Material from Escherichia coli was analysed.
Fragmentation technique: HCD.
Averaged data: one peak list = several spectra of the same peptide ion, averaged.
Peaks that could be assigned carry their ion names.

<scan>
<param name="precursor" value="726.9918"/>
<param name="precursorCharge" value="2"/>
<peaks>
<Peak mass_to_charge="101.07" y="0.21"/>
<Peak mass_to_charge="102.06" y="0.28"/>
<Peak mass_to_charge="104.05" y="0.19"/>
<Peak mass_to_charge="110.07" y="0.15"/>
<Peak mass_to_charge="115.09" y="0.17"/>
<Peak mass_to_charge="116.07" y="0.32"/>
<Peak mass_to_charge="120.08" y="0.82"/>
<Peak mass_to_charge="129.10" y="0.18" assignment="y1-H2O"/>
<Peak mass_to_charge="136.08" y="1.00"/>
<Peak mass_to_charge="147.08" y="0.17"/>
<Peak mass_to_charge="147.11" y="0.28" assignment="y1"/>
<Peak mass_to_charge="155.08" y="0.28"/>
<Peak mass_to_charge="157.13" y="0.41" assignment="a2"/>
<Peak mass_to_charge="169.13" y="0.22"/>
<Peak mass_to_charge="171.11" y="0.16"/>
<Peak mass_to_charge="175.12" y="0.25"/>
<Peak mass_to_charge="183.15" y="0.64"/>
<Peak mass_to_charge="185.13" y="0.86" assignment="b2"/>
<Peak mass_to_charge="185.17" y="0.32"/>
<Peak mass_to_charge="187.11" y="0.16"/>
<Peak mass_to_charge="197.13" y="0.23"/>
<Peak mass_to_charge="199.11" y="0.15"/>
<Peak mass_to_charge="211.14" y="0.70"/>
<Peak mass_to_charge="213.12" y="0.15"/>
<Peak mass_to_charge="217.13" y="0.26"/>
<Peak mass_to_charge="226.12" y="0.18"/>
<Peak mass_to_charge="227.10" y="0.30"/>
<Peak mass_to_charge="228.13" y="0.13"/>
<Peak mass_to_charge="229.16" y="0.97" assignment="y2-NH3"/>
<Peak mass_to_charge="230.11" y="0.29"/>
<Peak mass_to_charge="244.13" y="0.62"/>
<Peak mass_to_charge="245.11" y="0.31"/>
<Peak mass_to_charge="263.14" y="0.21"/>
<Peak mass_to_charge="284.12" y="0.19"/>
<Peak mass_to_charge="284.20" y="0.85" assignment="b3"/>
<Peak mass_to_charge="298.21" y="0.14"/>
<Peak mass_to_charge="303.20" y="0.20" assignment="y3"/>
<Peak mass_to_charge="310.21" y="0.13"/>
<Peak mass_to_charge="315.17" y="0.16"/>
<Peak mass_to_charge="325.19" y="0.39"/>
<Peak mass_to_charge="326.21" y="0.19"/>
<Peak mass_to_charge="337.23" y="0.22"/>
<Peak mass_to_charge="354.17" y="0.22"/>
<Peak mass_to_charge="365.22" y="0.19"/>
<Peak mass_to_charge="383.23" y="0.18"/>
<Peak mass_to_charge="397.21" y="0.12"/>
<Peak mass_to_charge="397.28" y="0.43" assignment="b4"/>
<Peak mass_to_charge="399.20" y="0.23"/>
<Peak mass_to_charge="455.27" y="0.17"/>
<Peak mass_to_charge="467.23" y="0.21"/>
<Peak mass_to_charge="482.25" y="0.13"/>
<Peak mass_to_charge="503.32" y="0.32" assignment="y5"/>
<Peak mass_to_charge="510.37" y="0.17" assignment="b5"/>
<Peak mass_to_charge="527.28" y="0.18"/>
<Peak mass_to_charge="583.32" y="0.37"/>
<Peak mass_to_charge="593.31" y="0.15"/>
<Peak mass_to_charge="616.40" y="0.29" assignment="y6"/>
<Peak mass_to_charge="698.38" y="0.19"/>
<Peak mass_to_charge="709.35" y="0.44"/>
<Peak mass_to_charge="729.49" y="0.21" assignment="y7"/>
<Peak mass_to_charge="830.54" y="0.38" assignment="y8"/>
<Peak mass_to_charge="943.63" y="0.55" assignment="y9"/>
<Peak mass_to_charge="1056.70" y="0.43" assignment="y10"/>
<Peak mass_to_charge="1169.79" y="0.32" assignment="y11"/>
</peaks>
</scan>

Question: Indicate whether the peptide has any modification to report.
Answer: Negative.

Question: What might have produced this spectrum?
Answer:
  AIVILLTLLSLGVK - 0.99

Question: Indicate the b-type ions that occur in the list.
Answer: b2, b3, b4 and b5.